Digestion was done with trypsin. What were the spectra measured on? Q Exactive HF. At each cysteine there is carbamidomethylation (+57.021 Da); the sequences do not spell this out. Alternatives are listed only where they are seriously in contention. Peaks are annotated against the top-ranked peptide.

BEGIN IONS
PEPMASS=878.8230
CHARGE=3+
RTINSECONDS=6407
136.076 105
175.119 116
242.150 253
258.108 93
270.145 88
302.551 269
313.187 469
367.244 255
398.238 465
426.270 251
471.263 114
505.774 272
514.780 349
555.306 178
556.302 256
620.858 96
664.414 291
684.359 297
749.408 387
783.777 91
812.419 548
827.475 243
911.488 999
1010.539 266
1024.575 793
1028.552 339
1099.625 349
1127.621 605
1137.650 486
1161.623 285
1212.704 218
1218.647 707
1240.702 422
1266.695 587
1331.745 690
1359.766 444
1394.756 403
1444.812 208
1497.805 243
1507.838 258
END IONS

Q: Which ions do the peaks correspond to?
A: y1 = 175.119, y4 = 556.302, y5 = 684.359, y6 = 812.419, y7 = 911.488, y8 = 1024.575, y9 = 1137.650, y10 = 1266.695, y11 = 1394.756, y12 = 1507.838, b3 = 367.244, b6 = 664.414, b7 = 827.475, b8++ = 471.263, b9 = 1028.552, b9++ = 514.780, b10 = 1127.621, b11 = 1240.702, b11++ = 620.858, b13 = 1497.805, b13++ = 749.408, y4-NH3++ = 270.145, b9-H2O = 1010.539, b9-H2O++ = 505.774, b10-H2O++ = 555.306, a10 = 1099.625, a11 = 1212.704, internal LQ = 242.150, internal QE = 258.108, imm(Y) = 136.076

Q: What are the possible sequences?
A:
1. RPIPSIYNSVLQELIVQQHLMR: 99%

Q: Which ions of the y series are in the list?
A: y1, y4, y5, y6, y7, y8, y9, y10, y11 and y12.